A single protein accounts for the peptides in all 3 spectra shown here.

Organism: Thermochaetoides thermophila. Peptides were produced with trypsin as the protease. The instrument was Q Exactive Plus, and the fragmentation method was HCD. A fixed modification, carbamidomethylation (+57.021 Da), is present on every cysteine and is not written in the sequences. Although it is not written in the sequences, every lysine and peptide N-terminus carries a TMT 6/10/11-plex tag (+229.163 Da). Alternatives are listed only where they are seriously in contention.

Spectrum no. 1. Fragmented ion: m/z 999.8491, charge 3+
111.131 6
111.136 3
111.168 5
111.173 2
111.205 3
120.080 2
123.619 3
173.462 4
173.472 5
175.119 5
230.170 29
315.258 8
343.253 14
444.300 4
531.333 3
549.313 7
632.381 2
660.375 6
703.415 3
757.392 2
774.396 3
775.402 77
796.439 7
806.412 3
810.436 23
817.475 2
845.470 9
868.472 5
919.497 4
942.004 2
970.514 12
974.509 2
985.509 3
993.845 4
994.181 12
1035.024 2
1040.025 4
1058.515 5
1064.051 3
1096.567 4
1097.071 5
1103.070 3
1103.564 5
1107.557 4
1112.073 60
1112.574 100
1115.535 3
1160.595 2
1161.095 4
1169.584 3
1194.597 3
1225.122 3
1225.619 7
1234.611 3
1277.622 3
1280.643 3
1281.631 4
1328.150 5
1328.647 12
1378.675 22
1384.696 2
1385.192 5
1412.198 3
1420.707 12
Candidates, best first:
- ITSEDPGEGFKPSSGMLQELNFR 99%
Peak annotations:
111.131 6 ?
111.136 3 ?
111.168 5 ?
111.173 2 ?
111.205 3 ?
120.080 2 imm(F)
123.619 3 ?
173.462 4 ?
173.472 5 ?
175.119 5 y1
230.170 29 intact tag
315.258 8 a1
343.253 14 b1
444.300 4 b2
531.333 3 b3
549.313 7 y4
632.381 2 a4
660.375 6 b4
703.415 3 ?
757.392 2 b5-H2O
774.396 3 ?
775.402 77 b5
796.439 7 ?
806.412 3 y6
810.436 23 b11^2+
817.475 2 ?
845.470 9 internal PGEGFK
868.472 5 y13^2+
919.497 4 y7
942.004 2 y14^2+
970.514 12 y15^2+
974.509 2 b15^2+
985.509 3 ?
993.845 4 p-H2O^3+
994.181 12 p-NH3^3+
1035.024 2 ?
1040.025 4 b16^2+
1058.515 5 b8
1064.051 3 ?
1096.567 4 b17^2+
1097.071 5 b17^2+ isotope
1103.070 3 y18-H2O^2+
1103.564 5 y18-NH3^2+
1107.557 4 y9
1112.073 60 y18^2+
1112.574 100 y18^2+ isotope
1115.535 3 b9
1160.595 2 b18^2+
1161.095 4 b18^2+ isotope
1169.584 3 y19^2+
1194.597 3 y10
1225.122 3 b19^2+
1225.619 7 b19^2+ isotope
1234.611 3 ?
1277.622 3 y21^2+
1280.643 3 ?
1281.631 4 y11
1328.150 5 y22^2+
1328.647 12 y22^2+ isotope
1378.675 22 y12
1384.696 2 ?
1385.192 5 ?
1412.198 3 ?
1420.707 12 ?

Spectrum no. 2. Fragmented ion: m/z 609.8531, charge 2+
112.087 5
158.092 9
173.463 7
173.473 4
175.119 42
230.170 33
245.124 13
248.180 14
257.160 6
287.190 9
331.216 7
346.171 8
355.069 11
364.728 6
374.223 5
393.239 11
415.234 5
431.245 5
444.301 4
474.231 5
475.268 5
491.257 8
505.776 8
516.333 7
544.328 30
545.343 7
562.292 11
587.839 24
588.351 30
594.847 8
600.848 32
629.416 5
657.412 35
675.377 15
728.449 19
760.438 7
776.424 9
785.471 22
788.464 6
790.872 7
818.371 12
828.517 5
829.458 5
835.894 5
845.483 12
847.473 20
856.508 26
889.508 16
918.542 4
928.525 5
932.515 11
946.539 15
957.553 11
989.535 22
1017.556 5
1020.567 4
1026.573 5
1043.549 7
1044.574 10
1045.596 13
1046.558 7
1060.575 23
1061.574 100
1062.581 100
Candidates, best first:
- GSGLIAGATSR 99%
Peak annotations:
112.087 5 imm(R-NH3)
158.092 9 y1-NH3
173.463 7 ?
173.473 4 ?
175.119 42 y1
230.170 33 intact tag
245.124 13 y2-NH3
248.180 14 ?
257.160 6 ?
287.190 9 b1
331.216 7 ?
346.171 8 y3-NH3
355.069 11 ?
364.728 6 ?
374.223 5 b2
393.239 11 ?
415.234 5 ?
431.245 5 b3
444.301 4 ?
474.231 5 y5-NH3
475.268 5 ?
491.257 8 y5
505.776 8 ?
516.333 7 a4
544.328 30 b4
545.343 7 ?
562.292 11 y6
587.839 24 ?
588.351 30 ?
594.847 8 ?
600.848 32 p-H2O^2+
629.416 5 a5
657.412 35 b5
675.377 15 y7
728.449 19 b6
760.438 7 ?
776.424 9 ?
785.471 22 b7
788.464 6 y8
790.872 7 ?
818.371 12 ?
828.517 5 a8
829.458 5 ?
835.894 5 ?
845.483 12 y9
847.473 20 ?
856.508 26 b8
889.508 16 ?
918.542 4 ?
928.525 5 ?
932.515 11 y10
946.539 15 ?
957.553 11 b9
989.535 22 ?
1017.556 5 ?
1020.567 4 ?
1026.573 5 b10-H2O
1043.549 7 ?
1044.574 10 ?
1045.596 13 ?
1046.558 7 ?
1060.575 23 ?
1061.574 100 ?
1062.581 100 ?
Looks chimeric with: TLTTNSVVR [z=2] - b2 444.301, b5 760.438, y7 776.424, b6 847.473, y8 889.508, b7 946.539

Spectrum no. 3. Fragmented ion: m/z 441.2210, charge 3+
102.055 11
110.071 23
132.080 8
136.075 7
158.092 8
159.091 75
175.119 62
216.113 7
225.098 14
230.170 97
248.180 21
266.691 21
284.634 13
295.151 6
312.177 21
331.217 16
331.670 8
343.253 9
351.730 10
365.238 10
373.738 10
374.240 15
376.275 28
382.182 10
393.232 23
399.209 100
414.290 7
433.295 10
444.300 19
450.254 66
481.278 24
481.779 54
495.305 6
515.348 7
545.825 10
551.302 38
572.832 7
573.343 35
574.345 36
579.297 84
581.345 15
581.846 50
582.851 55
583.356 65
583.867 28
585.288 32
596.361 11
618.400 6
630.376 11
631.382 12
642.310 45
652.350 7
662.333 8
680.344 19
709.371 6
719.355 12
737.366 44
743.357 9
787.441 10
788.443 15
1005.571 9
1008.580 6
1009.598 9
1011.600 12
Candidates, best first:
- YGETGWSHR 99%
Peak annotations:
102.055 11 imm(E)
110.071 23 imm(H)
132.080 8 ?
136.075 7 imm(Y)
158.092 8 y1-NH3
159.091 75 imm(W)
175.119 62 y1
216.113 7 ?
225.098 14 internal SH
230.170 97 intact tag
248.180 21 ?
266.691 21 ?
284.634 13 y4-NH3^2+
295.151 6 y2-NH3
312.177 21 y2
331.217 16 ?
331.670 8 ?
343.253 9 ?
351.730 10 ?
365.238 10 a1
373.738 10 ?
374.240 15 ?
376.275 28 ?
382.182 10 y3-NH3
393.232 23 b1
399.209 100 y3
414.290 7 ?
433.295 10 ?
444.300 19 ?
450.254 66 b2
481.278 24 ?
481.779 54 ?
495.305 6 ?
515.348 7 ?
545.825 10 ?
551.302 38 a3
572.832 7 ?
573.343 35 ?
574.345 36 ?
579.297 84 b3
581.345 15 ?
581.846 50 ?
582.851 55 ?
583.356 65 ?
583.867 28 ?
585.288 32 y4
596.361 11 ?
618.400 6 ?
630.376 11 ?
631.382 12 ?
642.310 45 y5
652.350 7 a4
662.333 8 b4-H2O
680.344 19 b4
709.371 6 a5
719.355 12 b5-H2O
737.366 44 b5
743.357 9 y6
787.441 10 ?
788.443 15 ?
1005.571 9 ?
1008.580 6 ?
1009.598 9 ?
1011.600 12 ?

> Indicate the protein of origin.
Acetyl-CoA carboxylase-like protein (CTHT_0021690, G0S3L5, Chaetomium thermophilum).